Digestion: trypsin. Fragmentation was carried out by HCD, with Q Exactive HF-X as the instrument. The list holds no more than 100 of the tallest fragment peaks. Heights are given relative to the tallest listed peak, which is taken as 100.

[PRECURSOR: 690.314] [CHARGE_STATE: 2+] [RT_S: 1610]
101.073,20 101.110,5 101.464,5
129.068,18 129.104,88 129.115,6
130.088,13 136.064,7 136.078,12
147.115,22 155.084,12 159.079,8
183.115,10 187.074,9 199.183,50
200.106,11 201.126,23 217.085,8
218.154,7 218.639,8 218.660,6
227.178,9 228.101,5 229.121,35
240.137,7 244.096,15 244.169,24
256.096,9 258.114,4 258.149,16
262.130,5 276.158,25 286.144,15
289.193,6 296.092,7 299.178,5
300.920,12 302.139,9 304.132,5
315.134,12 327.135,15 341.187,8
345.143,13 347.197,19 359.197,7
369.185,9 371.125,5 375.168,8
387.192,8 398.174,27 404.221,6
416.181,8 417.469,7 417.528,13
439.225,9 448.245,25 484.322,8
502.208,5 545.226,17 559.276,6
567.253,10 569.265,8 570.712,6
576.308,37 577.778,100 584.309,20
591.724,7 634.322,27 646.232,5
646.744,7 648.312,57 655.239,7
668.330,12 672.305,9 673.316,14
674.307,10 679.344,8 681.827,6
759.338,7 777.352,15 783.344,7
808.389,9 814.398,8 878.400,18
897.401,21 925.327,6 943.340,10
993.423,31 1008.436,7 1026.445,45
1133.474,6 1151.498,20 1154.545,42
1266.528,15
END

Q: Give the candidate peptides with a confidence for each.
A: IDGTDTEPM(+15.99)DAAK (near certain, 99%)

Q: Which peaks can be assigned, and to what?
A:
  101.110 imm(K)
  129.104 y1-H2O
  130.088 y1-NH3
  147.115 y1
  201.126 a2
  218.154 y2
  229.121 b2
  258.114 int DAA
  258.149 a3
  286.144 b3
  289.193 y3
  359.197 a4
  369.185 b4-H2O
  387.192 b4
  404.221 y4
  567.253 y11-H2O++
  584.309 y6-CH4SO
  648.312 y6
  759.338 y7-H2O
  777.352 y7
  878.400 y8
  993.423 y9
  1133.474 y11-H2O
  1151.498 y11
  1266.528 y12

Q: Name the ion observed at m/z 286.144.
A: m/z 286.144 represents b3, namely the first 3 residues (IDG), charge 1+.

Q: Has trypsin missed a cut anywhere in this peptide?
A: Count: 0.

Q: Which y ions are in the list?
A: y1, y2, y3, y4, y6, y7, y8, y9, y11 and y12.

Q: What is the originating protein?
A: NUDIX hydrolase (RAK27_16030, A0AAW9KAM7, Carnobacterium maltaromaticum), residues 78 to 90.